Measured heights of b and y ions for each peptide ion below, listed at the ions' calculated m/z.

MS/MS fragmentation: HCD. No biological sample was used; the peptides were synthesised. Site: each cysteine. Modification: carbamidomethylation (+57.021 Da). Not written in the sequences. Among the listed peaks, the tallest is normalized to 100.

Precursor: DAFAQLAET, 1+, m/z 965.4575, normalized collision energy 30
717.36(18) <b7>
646.32(40) <b6>
533.24(36) <b5>
405.18(70) <b4>
334.14(100) <b3>
187.07(16) <b2>

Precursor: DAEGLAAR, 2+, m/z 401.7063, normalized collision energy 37
616.34(47) <y6>
487.30(100) <y5>
430.28(19) <y4>
373.14(2) <b4>
317.19(55) <y3>
316.11(3) <b3>
246.16(27) <y2>
187.07(55) <b2>
175.12(77) <y1>

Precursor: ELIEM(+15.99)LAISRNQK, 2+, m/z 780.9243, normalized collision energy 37
1205.63(18) <y10>
929.55(54) <y8>
816.47(99) <y7>
745.43(48) <y6>
632.35(54) <y5>
356.22(12) <b3>
243.13(100) <b2>
147.11(21) <y1>

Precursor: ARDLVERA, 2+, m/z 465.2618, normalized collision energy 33
702.38(22) <y6>
684.37(15) <b6>
587.35(10) <y5>
555.32(13) <b5>
474.27(6) <y4>
456.26(8) <b4>
429.74(100) <y7 2+>
420.74(9) <b7 2+>
375.20(4) <y3>
343.17(5) <b3>
246.16(11) <y2>
228.15(3) <b2>

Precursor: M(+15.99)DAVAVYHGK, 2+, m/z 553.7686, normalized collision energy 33
959.49(15) <y9>
903.40(1) <b8>
844.47(33) <y8>
773.43(54) <y7>
766.34(1) <b7>
674.36(100) <y6>
603.32(27) <y5>
504.26(34) <y4>
433.18(13) <b4>
422.74(2) <y8 2+>
387.22(1) <y7 2+>
341.19(37) <y3>
334.11(76) <b3>
263.07(82) <b2>
204.13(16) <y2>
147.11(4) <y1>

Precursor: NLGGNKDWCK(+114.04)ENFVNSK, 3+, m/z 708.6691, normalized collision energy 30
1540.68(4) <y11>
1425.66(5) <y10>
1239.58(6) <y9>
1079.55(8) <y8>
1045.45(3) <b9>
1005.48(4) <y16 2+>
948.94(100) <y15 2+>
945.93(2) <b15 2+>
920.43(16) <y14 2+>
891.92(13) <y13 2+>
885.42(4) <b8>
837.41(21) <y7>
834.89(6) <y12 2+>
713.33(3) <y10 2+>
708.37(38) <y6>
699.34(6) <b7>
620.29(4) <y9 2+>
594.32(13) <y5>
540.28(5) <y8 2+>
456.22(2) <b5>
447.26(13) <y4>
348.19(33) <y3>
342.18(2) <b4>
285.16(3) <b3>
234.14(13) <y2>
228.13(27) <b2>
147.11(9) <y1>

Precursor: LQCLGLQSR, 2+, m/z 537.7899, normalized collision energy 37
961.49(4) <y8>
833.43(100) <y7>
673.40(35) <y6>
572.29(2) <b5>
560.32(59) <y5>
503.29(9) <y4>
402.18(10) <b3>
390.21(10) <y3>
262.15(9) <y2>
242.15(33) <b2>
175.12(11) <y1>

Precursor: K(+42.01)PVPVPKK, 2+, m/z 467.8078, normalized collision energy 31
788.50(7) <b7>
764.50(53) <y7>
667.45(24) <y6>
660.41(1) <b6>
568.38(84) <y5>
563.36(36) <b5>
471.33(4) <y4>
464.29(8) <b4>
382.76(5) <y7 2+>
372.26(94) <y3>
367.23(100) <b3>
284.69(4) <y5 2+>
275.21(7) <y2>
268.17(32) <b2>
147.11(23) <y1>

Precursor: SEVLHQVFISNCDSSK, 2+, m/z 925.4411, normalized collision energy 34
1534.73(3) <y13>
1421.65(25) <y12>
1284.59(41) <y11>
1156.53(66) <y10>
1057.46(73) <y9>
1053.57(15) <b9>
940.49(30) <b8>
910.39(44) <y8>
797.31(98) <y7>
793.42(50) <b7>
711.33(29) <y12 2+>
710.28(28) <y6>
694.35(78) <b6>
596.23(33) <y5>
566.29(55) <b5>
436.20(26) <y4>
429.23(9) <b4>
321.18(47) <y3>
316.15(81) <b3>
234.14(26) <y2>
217.08(100) <b2>
147.11(23) <y1>

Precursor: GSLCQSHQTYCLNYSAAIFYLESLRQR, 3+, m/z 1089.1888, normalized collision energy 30
1360.67(29) <y22 2+>
1317.15(43) <y21 2+>
1248.62(71) <y20 2+>
1184.59(100) <y19 2+>
1162.49(14) <b10>
1134.07(43) <y18 2+>
1052.54(57) <y17 2+>
999.43(29) <b9>
972.52(14) <y16 2+>
915.98(14) <y15 2+>
898.38(43) <b8>
858.96(14) <y14 2+>
777.43(14) <y13 2+>
770.33(43) <b7>
733.91(14) <y12 2+>
606.33(43) <y9 2+>
532.80(14) <y8 2+>
330.20(29) <y5 2+>
175.12(29) <y1>

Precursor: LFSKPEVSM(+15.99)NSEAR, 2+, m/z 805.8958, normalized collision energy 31
1350.63(5) <y12>
1263.60(2) <y11>
1135.50(100) <y10>
1038.45(6) <y9>
909.41(7) <y8>
810.34(11) <y7>
801.45(3) <b7>
749.35(7) <y13 2+>
675.82(12) <y12 2+>
632.30(13) <y11 2+>
576.27(3) <y5>
568.26(17) <y10 2+>
476.29(4) <b4>
462.23(3) <y4>
348.19(11) <b3>
261.16(21) <b2>
246.16(7) <y2>
175.12(5) <y1>

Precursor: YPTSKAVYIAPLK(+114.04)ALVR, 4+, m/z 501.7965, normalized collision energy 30
1094.59(14) <b10>
1023.55(6) <b9>
981.62(6) <y8>
910.58(29) <y7>
813.53(9) <y6>
747.40(12) <b7>
700.45(30) <y5>
652.87(3) <b12 2+>
648.34(4) <b6>
614.37(6) <y16 3+>
596.32(8) <b11 2+>
582.02(2) <y15 3+>
547.80(8) <b10 2+>
512.28(6) <b9 2+>
491.31(15) <y8 2+>
458.31(100) <y4>
455.80(60) <y7 2+>
387.27(34) <y3>
374.21(6) <b7 2+>
362.17(2) <b3>
350.73(12) <y5 2+>
274.19(16) <y2>
261.12(8) <b2>
175.12(13) <y1>